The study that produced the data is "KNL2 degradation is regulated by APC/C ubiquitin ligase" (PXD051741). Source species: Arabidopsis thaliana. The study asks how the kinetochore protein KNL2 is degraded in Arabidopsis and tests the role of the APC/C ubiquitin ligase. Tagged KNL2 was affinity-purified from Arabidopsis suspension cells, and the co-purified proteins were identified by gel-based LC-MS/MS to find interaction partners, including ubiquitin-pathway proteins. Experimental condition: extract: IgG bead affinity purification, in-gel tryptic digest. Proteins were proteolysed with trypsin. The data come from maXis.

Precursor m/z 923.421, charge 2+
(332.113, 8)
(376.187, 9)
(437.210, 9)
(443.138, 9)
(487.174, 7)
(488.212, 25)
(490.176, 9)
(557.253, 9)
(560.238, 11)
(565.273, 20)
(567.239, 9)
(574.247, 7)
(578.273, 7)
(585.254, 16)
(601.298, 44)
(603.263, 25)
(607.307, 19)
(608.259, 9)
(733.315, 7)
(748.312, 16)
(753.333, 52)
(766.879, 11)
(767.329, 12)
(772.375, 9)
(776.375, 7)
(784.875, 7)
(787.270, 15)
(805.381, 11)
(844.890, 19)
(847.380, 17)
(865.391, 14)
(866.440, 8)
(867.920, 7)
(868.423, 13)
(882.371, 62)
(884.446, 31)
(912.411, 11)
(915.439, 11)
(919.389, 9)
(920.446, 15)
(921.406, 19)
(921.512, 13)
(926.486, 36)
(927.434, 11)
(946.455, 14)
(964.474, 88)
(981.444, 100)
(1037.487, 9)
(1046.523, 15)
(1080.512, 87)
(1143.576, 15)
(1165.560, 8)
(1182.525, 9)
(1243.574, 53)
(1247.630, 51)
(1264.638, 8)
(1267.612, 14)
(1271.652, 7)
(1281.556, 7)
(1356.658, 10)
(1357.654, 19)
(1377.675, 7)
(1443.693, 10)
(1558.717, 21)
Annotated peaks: 437.210 = y3 | 490.176 = b5 | 565.273 = y4 | 585.254 = b6-H2O | 603.263 = b6 | 748.312 = b7-H2O | 753.333 = y6 | 847.380 = b8-H2O | 865.391 = b8 | 882.371 = y7 | 946.455 = b9-H2O | 981.444 = y8 | 1080.512 = y9 | 1243.574 = y10 | 1281.556 = b12 | 1356.658 = y11 | 1443.693 = y12 | 1558.717 = y13
Proposed sequence: SAEN(deam)SLYVVEGMQFDR, almost certain
Modified residues: deamidation on N4
Chemical formula: C79H120N20O29S
Calculated mass: 1844.8251 Da
Share of listed intensity explained: 43%
Backbone bonds with an ion: 10 of 15
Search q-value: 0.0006
Order not shown by the fragments: S1-E3, G11-M12, F14-R16